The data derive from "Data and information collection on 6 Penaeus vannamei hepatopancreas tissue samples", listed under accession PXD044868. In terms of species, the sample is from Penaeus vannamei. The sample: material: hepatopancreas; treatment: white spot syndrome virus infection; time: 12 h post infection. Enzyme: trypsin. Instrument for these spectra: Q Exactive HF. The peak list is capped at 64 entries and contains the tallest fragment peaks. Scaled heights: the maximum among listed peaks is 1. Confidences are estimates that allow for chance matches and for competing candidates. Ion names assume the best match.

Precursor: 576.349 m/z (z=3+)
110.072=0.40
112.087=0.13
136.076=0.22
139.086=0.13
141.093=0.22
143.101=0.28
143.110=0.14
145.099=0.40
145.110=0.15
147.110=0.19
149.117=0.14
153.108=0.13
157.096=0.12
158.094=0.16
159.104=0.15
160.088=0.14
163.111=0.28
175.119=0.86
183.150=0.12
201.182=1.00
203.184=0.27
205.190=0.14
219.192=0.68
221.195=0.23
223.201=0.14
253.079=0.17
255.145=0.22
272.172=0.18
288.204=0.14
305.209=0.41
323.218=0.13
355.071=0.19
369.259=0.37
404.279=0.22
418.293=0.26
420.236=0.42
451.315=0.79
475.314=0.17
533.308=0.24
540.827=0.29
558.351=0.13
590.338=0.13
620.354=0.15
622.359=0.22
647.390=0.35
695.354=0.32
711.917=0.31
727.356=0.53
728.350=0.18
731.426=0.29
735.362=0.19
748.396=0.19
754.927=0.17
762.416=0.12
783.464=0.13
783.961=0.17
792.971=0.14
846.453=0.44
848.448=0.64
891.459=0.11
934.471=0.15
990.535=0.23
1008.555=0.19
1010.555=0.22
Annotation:
ion	m/z
immonium R-NH3	112.087
immonium Y	136.076
y1-NH3	158.094
y1	175.119
y2-NH3	255.145
y2	272.172
b1(2+)	369.259
b4(2+)	540.827
b5(2+)	622.359
y5	647.390
y6	762.416
y7	891.459
y8	990.535
Best match: [iTRAQ8plex]-K[iTRAQ8plex]VEDYVLPR
Conf.: secure
Could also be: -
Modified residues: an iTRAQ 8-plex tag on the N-terminus and an iTRAQ 8-plex tag on K1
Share of listed intensity explained: 21%
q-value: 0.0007
Protein match: TEP1-F (C7M84_021514, A0A3R7PBU1)
Location: 352-360
Species: Penaeus vannamei
Order not fixed by the main ion series: V6-L7